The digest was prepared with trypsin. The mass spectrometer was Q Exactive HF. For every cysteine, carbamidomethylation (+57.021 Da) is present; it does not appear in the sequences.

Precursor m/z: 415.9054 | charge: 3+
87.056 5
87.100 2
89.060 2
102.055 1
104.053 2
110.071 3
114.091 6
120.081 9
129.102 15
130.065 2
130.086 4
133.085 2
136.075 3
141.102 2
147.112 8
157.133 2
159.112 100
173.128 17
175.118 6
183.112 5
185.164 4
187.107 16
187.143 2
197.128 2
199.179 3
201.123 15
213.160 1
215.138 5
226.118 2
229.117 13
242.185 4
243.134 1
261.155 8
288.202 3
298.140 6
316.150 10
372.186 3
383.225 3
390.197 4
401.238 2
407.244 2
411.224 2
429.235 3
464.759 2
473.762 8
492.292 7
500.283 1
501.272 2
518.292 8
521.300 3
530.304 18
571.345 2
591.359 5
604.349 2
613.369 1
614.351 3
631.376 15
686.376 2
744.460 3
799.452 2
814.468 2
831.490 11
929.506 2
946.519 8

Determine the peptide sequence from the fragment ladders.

Precursor record: m/z 415.9054 | charge 3+ | neutral mass 1244.694 Da.

Stepping through the y ions from the C-terminus, beginning from water plus a proton (19.018):
y1 147.112: +128.094 = K
y2 261.155: +114.043 = N
y3 390.197: +129.042 = E
y4 518.292: +128.095 = K
y5 631.376: +113.084 = L/I
y6 744.460: +113.084 = L/I
y7 831.490: +87.030 = S
y8 946.519: +115.029 = D
Subtract the last y ion from the whole peptide (MH+): 299.18 = a gap that may be L/I + W (this step gives no order)

What the steps support is [gap 299.18]DSLLKENK; they leave the rest open. Each L may be isoleucine.

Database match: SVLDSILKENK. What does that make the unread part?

SVL accounts for the 299.18 gap (calc. 299.185).
Peptide mass: 1244.698 Da (calculated).

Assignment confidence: secure
Peak identities: y1 = 147.112, y2 = 261.155, y3 = 390.197, y4 = 518.292, y5 = 631.376, y6 = 744.460, y7 = 831.490, y8 = 946.519, y8 2+ = 473.762, y9 2+ = 530.304, b2 = 187.107, y1-H2O = 129.102, y1-NH3 = 130.086, y3-H2O = 372.186, y4-H2O = 500.283, y5-H2O = 613.369, y5-NH3 = 614.351, y7-NH3 = 814.468, y7-H2O 2+ = 407.244, y8-H2O 2+ = 464.759, y9-H2O 2+ = 521.300, a2 = 159.112, int SI-CO = 173.128, int SI-H2O = 183.112, int VL-CO = 185.164, int SI = 201.123, int VL = 213.160, int LD = 229.117, int LK = 242.185, int LDS-H2O = 298.140, int LDS = 316.150, int LDSI = 429.235, immonium N = 87.056, immonium E = 102.055